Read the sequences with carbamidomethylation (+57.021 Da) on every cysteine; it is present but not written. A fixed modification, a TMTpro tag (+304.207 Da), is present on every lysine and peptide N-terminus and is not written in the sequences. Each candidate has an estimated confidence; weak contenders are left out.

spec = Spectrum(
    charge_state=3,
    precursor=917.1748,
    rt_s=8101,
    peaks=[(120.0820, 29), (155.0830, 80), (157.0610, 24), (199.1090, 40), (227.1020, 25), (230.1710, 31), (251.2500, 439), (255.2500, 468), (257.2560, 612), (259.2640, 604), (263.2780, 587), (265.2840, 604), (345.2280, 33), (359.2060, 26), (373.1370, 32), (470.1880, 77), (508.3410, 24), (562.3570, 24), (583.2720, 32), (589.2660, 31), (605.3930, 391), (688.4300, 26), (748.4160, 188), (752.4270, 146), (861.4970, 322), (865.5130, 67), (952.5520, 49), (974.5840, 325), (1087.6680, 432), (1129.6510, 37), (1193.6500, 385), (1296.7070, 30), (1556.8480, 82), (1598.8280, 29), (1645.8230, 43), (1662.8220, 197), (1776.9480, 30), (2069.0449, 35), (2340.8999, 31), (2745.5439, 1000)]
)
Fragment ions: 508.3410 y2 +GK | 605.3930 y3 +P | 752.4270 y4 +M(ox) | 865.5130 y5 +I | 952.5520 y6 +S | 1193.6500 y9 +PGS | 1662.8220 y13 | 562.3570 b3 +SGL | 748.4160 b5 +GE | 861.4970 b6 +L | 974.5840 b7 +I | 1087.6680 b8 +L | 1556.8480 b12 | 688.4300 y4-CH4SO | 1129.6510 y9-CH4SO | 1598.8280 y13-CH4SO | 373.1370 internal ENE | 470.1880 internal PENE | 589.2660 internal PGSSIM(ox)
Putative peptide: SGLGELILPENEPGSSIM(ox)PGK
Assignment confidence: 0.99
Mods: oxidation on M18 | Formula: C108[13C]14H203N25[15N]4O39S | Error: +5.8 ppm | Cleavages seen: 11 of 20 | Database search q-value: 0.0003 | Observed mass: 2748.503 Da

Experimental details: The sample was prepared from Cricetulus griseus. Experimental condition: run type: fraction series; strain: CHO-K1 GS; material: cells; extract: tryptic peptides, high pH reversed-phase fraction; fraction: fraction 3. The sample was digested using trypsin. The measurements were made on timsTOF Pro.